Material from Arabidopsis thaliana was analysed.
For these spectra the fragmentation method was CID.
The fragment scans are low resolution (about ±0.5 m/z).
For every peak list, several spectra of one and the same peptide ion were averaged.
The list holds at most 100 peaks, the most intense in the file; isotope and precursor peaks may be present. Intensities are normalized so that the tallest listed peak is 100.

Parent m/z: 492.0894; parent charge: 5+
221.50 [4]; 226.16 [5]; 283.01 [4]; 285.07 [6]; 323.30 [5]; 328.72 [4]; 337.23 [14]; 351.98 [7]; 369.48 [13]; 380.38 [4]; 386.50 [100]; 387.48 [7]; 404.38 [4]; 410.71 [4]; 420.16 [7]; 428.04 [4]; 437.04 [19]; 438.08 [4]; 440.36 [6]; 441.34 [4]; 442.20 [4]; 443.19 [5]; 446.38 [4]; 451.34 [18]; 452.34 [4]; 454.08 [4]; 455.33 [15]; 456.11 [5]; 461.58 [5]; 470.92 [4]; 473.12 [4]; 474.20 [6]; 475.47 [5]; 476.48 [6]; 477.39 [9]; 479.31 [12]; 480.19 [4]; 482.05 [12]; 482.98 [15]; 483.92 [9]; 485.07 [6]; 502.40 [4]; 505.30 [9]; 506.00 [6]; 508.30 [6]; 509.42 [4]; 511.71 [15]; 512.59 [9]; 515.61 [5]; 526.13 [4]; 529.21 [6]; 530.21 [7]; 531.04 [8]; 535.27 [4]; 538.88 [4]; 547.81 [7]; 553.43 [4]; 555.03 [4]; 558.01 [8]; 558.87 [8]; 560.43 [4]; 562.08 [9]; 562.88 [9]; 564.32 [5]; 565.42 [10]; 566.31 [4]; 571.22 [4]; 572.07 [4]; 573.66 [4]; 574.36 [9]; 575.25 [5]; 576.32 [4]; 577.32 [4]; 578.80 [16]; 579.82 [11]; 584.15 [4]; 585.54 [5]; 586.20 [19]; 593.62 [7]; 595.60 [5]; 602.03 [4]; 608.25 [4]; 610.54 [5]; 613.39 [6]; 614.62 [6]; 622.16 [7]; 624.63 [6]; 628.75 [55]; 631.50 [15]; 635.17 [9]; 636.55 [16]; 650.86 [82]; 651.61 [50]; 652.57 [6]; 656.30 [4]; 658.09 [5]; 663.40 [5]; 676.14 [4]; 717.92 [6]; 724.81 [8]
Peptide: [+304.2054]-K[+304.2054]TALYDFHVAHGGK[+304.2054] (confidence 0.99)
Explained intensity: 33%; From protein: Aminomethyltransferase, mitochondrial (GDCST, O65396); Protein's organism: Arabidopsis thaliana; Order not shown by the fragments: T2-A3, L4-Y5, V9-H11
Explained peaks: 369.48 = b1++, 386.50 = y8+++, 437.04 = y6++, 451.34 = y1, 452.34 = y1 M+1, 455.33 = b3++, 505.30 = y7++, 508.30 = y2, 565.42 = y3, 566.31 = y3 M+1, 578.80 = y8++, 636.55 = y9++, 650.86 = b6++ or b12+++